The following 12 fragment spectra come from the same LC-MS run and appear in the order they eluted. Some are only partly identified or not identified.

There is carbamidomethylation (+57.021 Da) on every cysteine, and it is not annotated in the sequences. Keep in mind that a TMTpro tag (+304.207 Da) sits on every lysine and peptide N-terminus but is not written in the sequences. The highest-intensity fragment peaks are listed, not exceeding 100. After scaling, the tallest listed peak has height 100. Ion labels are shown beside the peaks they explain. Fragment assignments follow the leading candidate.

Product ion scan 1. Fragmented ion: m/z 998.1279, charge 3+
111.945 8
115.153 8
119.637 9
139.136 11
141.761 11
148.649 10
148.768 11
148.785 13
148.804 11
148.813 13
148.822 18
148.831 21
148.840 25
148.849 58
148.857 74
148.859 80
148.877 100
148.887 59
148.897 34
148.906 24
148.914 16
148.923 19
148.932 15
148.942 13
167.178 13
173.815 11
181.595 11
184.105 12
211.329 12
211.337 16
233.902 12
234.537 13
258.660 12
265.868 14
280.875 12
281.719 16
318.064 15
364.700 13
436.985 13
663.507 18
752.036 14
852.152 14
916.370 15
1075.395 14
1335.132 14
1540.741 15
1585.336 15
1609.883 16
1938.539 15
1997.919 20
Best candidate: unknown

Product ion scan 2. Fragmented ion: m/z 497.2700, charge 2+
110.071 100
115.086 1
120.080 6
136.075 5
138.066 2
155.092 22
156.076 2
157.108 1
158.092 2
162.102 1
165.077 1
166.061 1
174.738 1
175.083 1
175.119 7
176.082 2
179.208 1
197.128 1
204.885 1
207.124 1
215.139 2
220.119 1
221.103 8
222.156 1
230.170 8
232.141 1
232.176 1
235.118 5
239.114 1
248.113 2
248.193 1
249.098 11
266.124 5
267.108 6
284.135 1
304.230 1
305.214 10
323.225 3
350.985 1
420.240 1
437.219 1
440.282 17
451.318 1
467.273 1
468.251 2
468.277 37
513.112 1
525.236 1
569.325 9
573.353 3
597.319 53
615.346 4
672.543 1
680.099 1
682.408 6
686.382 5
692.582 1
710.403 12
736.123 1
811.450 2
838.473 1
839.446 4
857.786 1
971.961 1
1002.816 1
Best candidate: unidentified

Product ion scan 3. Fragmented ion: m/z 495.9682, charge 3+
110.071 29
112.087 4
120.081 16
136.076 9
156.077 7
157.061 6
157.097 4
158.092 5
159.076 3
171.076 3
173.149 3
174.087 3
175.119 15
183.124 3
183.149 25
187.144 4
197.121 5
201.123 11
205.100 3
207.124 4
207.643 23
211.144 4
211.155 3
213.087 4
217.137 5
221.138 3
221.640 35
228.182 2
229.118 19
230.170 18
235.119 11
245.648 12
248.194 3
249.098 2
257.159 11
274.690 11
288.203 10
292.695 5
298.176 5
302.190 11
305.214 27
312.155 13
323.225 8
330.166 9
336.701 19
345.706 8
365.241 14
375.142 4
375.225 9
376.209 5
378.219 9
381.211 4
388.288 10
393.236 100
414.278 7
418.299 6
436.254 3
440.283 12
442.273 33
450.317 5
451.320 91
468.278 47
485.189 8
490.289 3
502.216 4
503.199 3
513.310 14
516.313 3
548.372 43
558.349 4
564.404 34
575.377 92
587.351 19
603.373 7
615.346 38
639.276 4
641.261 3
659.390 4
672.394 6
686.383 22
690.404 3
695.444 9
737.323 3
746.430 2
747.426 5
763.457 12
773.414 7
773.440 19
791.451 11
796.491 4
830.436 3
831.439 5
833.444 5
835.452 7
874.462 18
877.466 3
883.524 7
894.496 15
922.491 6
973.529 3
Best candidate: no reliable match
Part of the spectrum fits: HAVTGEAVELR, charge 3, m/z 495.95; its peaks: 175.119: y1, 288.203: y2, 513.310: b2, 516.313: y4, 587.351: y5, 773.414: y7, 874.462: y8, 973.529: y9

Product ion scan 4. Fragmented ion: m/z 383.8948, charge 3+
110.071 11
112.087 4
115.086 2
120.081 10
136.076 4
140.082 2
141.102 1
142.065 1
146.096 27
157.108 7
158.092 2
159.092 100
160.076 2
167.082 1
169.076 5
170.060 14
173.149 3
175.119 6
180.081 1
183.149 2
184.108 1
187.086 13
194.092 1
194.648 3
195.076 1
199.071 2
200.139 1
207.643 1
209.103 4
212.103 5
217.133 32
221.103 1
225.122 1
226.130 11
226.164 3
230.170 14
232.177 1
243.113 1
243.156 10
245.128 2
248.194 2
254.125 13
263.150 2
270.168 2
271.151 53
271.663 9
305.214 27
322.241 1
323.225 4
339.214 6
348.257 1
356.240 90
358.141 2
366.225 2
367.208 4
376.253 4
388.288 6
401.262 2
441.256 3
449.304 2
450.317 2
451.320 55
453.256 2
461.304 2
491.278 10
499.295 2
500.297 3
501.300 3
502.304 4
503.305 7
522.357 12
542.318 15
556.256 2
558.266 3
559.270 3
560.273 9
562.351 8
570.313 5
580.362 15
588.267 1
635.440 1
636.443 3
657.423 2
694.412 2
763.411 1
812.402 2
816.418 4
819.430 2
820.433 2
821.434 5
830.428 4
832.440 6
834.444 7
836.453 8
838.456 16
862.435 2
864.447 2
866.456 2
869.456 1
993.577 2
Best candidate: no peptide assigned

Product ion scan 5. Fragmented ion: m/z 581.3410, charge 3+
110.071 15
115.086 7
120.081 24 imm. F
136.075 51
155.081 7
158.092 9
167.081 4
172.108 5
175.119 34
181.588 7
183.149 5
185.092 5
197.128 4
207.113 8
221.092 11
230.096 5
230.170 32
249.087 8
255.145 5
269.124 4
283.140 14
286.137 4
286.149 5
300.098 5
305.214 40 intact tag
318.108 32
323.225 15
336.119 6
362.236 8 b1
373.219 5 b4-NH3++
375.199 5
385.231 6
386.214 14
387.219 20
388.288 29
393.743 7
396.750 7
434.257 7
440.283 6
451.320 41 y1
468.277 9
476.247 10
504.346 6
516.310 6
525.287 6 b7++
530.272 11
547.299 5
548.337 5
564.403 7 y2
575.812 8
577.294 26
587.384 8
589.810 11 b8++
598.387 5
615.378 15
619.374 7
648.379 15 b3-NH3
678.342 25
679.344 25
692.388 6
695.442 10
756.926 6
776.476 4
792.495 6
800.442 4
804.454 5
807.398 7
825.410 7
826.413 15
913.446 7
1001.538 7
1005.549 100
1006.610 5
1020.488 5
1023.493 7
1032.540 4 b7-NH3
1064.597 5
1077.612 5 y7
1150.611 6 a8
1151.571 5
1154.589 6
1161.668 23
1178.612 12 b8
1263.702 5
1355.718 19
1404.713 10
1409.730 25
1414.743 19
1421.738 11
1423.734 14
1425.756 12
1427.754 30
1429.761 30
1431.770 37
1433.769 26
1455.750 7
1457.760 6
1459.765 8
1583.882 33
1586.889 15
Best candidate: GFRPASEEIK (likely, 65%); other (unlikely, 35%)

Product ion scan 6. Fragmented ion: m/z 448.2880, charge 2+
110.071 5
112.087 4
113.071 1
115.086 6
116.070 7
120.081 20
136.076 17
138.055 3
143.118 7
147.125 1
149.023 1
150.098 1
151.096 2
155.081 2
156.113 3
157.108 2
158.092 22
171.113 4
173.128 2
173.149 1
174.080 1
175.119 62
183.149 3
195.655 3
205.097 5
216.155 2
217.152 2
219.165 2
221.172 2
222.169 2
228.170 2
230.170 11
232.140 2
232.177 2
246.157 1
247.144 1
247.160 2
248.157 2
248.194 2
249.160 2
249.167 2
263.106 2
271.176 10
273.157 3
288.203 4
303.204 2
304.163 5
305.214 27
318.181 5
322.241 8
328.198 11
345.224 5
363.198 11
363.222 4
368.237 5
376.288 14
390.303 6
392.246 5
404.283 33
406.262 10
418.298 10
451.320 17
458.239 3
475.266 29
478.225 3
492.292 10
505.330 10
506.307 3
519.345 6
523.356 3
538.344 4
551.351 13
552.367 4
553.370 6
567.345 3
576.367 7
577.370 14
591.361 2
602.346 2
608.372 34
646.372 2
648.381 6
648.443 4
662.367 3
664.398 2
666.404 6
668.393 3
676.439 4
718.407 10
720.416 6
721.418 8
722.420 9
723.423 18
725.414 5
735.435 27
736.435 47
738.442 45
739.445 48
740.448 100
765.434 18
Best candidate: unknown

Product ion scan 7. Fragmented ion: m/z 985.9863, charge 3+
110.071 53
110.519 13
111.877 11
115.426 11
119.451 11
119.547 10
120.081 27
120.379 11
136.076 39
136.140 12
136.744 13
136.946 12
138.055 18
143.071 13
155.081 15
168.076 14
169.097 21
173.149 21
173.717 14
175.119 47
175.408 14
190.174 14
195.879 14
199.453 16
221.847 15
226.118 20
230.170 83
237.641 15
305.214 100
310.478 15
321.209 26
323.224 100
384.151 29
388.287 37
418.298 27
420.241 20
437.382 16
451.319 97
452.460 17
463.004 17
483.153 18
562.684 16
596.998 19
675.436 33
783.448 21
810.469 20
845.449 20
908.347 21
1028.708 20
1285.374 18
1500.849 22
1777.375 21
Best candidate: unidentified

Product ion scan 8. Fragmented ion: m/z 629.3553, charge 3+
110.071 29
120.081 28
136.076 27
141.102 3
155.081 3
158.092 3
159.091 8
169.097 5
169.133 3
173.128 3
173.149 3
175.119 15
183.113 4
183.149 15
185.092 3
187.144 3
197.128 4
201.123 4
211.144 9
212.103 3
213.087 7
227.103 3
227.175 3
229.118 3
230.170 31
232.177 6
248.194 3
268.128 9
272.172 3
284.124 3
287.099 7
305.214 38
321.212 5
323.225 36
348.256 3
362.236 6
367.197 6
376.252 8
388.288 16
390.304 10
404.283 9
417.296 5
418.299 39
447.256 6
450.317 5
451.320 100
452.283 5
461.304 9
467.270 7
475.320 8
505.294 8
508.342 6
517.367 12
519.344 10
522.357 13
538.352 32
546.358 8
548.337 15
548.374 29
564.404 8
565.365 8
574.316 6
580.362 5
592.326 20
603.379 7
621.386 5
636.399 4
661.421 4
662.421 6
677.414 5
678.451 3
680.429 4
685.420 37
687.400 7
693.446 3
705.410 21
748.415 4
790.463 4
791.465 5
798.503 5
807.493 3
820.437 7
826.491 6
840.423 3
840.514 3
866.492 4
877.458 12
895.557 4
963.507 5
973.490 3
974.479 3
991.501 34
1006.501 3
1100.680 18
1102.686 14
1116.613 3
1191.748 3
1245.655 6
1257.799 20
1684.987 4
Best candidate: no confident match

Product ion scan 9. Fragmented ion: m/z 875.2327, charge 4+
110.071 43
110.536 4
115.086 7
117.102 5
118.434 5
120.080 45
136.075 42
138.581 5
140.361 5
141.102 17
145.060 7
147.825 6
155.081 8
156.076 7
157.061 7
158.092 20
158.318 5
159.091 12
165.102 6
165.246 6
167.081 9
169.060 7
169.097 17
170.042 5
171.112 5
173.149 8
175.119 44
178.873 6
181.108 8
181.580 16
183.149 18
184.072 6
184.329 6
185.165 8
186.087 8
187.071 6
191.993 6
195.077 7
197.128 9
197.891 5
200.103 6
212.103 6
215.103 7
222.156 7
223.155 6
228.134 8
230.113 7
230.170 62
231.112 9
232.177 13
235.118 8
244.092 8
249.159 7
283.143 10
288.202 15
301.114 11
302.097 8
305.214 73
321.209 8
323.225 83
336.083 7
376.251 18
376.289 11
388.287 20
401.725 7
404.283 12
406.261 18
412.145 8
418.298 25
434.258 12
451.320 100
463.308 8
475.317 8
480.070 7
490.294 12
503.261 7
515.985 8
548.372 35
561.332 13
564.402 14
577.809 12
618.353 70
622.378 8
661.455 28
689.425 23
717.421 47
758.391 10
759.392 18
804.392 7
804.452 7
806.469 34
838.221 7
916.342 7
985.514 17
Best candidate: unassigned

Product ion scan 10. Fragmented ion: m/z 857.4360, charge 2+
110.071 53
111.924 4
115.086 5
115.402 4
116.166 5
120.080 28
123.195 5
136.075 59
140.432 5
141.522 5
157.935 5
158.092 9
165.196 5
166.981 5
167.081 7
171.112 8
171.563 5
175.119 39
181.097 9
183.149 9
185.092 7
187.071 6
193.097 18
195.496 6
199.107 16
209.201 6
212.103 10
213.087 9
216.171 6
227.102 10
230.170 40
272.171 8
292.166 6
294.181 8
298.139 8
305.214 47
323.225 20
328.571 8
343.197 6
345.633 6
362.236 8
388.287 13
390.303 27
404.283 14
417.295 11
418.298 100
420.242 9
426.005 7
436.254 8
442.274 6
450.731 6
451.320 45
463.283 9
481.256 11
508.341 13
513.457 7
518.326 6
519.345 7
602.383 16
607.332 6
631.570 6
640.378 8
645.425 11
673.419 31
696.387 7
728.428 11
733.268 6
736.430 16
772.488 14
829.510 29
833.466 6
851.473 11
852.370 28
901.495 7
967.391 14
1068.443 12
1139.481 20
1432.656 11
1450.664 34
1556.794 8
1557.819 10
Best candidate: none found
Part of the spectrum fits: IPSAVGYQPTLATDMGTMQER, charge 3, m/z 857.44; its peaks: 175.119: y1, 602.383: b3, 673.419: b4, 772.488: b5, 829.510: b6, 852.370: y7, 967.391: y8, 1068.443: y9, 1139.481: y10, 1450.664: y13

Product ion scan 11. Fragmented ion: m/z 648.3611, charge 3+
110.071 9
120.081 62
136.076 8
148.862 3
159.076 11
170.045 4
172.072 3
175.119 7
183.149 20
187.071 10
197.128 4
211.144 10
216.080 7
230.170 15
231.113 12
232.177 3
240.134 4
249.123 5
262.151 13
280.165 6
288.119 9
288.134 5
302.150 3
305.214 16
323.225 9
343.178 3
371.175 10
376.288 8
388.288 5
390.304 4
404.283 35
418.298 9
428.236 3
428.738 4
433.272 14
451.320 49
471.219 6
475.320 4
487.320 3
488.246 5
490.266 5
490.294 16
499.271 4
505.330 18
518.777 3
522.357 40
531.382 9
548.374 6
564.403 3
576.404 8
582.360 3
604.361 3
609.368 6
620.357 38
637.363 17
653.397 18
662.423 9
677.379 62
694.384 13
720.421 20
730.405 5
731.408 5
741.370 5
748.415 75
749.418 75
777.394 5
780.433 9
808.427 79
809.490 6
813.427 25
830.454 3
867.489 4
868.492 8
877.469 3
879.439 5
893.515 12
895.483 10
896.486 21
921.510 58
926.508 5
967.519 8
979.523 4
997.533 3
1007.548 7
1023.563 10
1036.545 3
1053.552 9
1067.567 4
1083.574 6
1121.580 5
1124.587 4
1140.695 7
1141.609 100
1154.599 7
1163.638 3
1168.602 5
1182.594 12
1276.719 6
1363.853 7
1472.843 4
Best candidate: unidentified

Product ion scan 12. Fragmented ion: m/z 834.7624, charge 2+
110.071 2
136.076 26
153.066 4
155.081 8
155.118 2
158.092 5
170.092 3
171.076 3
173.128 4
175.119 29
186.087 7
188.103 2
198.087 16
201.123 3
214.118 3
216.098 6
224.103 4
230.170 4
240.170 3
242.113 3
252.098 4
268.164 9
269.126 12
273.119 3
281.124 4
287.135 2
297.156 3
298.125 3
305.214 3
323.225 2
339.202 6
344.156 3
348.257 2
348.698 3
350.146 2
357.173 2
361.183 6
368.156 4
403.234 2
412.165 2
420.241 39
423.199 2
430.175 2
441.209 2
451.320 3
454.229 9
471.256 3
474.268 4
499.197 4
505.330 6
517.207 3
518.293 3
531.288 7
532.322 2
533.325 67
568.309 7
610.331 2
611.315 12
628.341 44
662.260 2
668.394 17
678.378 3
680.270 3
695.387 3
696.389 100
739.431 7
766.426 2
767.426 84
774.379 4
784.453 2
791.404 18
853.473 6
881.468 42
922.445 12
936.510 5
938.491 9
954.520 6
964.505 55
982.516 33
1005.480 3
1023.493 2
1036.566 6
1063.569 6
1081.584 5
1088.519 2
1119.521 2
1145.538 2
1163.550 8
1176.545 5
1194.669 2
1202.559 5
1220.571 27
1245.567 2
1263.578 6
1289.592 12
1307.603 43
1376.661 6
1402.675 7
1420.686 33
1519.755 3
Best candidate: unidentified

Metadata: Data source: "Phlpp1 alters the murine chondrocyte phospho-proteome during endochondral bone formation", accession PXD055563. Species: Mus musculus. Sample details: material: chondrocytes; extract: total protein (unenriched); fraction: 06. Digestion was done with trypsin. Acquisition instrument: Orbitrap Fusion Lumos.